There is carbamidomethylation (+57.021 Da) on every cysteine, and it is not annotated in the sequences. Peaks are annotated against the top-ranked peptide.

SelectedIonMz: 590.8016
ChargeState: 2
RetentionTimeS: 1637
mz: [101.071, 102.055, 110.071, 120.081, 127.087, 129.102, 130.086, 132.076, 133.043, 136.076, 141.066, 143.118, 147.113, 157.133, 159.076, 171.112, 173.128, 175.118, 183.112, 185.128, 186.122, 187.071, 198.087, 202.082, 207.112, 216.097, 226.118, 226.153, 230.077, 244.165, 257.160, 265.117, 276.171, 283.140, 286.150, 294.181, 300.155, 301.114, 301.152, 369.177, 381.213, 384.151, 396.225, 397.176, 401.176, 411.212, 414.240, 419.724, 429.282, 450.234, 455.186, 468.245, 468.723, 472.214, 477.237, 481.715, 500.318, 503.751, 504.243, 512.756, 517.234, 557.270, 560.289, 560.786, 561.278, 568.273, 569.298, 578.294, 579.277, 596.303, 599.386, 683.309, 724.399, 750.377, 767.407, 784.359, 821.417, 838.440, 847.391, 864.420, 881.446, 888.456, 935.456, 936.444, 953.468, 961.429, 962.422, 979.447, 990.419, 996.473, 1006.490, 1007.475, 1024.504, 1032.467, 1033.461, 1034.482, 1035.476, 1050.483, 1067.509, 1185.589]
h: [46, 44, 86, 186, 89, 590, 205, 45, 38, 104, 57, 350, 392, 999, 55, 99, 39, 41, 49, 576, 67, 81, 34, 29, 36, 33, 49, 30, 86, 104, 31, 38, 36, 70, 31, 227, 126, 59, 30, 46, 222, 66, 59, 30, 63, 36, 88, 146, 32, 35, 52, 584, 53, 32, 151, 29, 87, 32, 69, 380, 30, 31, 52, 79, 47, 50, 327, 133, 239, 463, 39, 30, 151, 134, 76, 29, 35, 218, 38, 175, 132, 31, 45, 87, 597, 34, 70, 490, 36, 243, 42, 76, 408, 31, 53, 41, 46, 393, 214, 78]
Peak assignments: 147.113 -> y1; 294.181 -> y2; 381.213 -> y3; 468.245 -> y4; 596.303 -> y5; 724.399 -> y6; 838.440 -> y7; 419.724 -> y7^2; 953.468 -> y8; 477.237 -> y8^2; 1024.504 -> y9; 512.756 -> y9^2; 1034.482 -> b9; 130.086 -> y1-NH3; 276.171 -> y2-H2O; 450.234 -> y4-H2O; 578.294 -> y5-H2O; 579.277 -> y5-NH3; 821.417 -> y7-NH3; 411.212 -> y7-NH3^2; 935.456 -> y8-H2O; 936.444 -> y8-NH3; 468.723 -> y8-NH3^2; 1006.490 -> y9-H2O; 1007.475 -> y9-NH3; 503.751 -> y9-H2O^2; 504.243 -> y9-NH3^2; 568.273 -> b5-NH3; 129.102 -> a1; 159.076 -> internal-AD-CO; 187.071 -> internal-AD; 198.087 -> internal-QS-H2O; 202.082 -> internal-DN-CO; 216.097 -> internal-QS; 230.077 -> internal-DN; 257.160 -> internal-KQ; 301.114 -> internal-ADN; 101.071 -> Q immonium; 120.081 -> F immonium; 1035.476 -> b9 iso1
Best match: (carb)-IADNKQSSFK (confidence 90%)
Mods: carbamylation on the N-terminus; Molecular formula: C50H81N15O18; Theoretical neutral mass: 1179.5884 Da; Precursor mass error: +0.2 ppm; Intensity explained: 49%; Cleavages seen: 9 of 9; Source protein: Inter-alpha-trypsin inhibitor heavy chain H1 (ITIH1, P19827); Taxon: Homo sapiens; Precursor neutral mass: 1179.589 Da; Residues whose order the peaks leave open: none

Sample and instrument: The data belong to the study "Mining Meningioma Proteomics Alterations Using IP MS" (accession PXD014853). The analysed material came from Homo sapiens. The sample: material: brain tumor tissue lysate; treatment: immunoprecipitation with anti-ANXA2 antibody; extract: ANXA2 immunoprecipitate, SDS-PAGE separated. Proteins were proteolysed with trypsin. These are HCD spectra acquired on Q Exactive.